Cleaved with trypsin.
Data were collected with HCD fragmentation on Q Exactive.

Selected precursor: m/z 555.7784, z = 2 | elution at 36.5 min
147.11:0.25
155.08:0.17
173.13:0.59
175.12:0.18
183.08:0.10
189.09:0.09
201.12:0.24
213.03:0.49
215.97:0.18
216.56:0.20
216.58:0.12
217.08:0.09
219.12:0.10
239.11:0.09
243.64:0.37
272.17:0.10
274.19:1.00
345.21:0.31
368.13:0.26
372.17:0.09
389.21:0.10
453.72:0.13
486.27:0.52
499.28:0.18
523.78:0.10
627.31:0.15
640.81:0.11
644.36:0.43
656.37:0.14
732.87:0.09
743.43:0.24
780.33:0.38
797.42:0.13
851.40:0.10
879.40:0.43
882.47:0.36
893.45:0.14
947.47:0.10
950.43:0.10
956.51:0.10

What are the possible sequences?
YGM(ox)VGLEPTK, firm, 99%

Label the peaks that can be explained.
147.11 y1+, 345.21 y3+, 368.13 b3+, 644.36 y6+, 743.43 y7+